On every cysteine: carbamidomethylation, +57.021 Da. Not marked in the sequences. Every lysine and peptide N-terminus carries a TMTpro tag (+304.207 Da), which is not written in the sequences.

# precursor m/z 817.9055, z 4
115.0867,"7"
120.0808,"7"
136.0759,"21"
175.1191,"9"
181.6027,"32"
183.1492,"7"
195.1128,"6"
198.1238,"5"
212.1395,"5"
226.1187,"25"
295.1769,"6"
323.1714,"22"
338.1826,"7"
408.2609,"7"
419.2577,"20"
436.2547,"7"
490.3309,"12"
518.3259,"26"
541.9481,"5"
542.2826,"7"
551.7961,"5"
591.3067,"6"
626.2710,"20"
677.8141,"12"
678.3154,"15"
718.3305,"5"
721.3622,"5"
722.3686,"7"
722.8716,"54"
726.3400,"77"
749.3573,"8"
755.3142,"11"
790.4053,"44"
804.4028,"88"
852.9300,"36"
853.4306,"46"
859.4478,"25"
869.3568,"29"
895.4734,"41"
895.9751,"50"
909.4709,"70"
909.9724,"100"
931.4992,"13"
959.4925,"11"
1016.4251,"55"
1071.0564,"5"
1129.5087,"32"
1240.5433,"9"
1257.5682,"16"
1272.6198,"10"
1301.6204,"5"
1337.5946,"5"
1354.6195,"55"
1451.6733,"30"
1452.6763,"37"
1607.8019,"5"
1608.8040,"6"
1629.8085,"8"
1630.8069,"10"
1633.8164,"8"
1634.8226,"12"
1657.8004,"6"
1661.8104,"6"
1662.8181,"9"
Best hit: NVPEDSRPSTGYPLPPQIFNECQYR
Est. probability: 0.99
Next best: none in contention
Modifications: only the fixed ones | Chemical formula: C138[13C]7H219N37[15N]2O45S | Calculated mass: 3267.5944 Da | Error: -0.4 ppm | Protein: Adapter Sh3bgrl (Sh3bgrl, Q9JJU8) | Protein positions: 52-76
Matched peaks:
mz,ion
909.97,b14++ 13C
804.40,b12++
726.34,y11++
909.47,b14++
1354.62,y10
1016.43,y7
722.87,b11++
853.43,b13++ 13C
1452.68,y11 13C
852.93,b13++
1129.51,y8
1451.67,y11
869.36,y6
518.33,b2
859.45,b5
226.12,internal PQ
323.17,internal PPQ
136.08,imm(Y)
419.26,b1
626.27,y4
1257.57,y9
678.32,y10++ 13C
677.81,y10++
490.33,a2
755.31,y5
1240.54,y9-NH3
175.12,y1
1662.82,y13 13C
120.08,imm(F)
436.25,internal LPPQ
338.18,y2
195.11,internal PP
1608.80,b12 13C
1661.81,y13
1607.80,b12
1337.59,y10-NH3
551.80,b7++
198.12,internal PQ-CO

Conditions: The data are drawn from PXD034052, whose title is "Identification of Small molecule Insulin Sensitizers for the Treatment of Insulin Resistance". The sample was prepared from Mus musculus. Recorded for this sample: multiplex: pooled TMTpro-16plex channels of mixed experimental conditions. For digestion, trypsin was used. Fragmentation by HCD; spectra measured on Orbitrap Eclipse.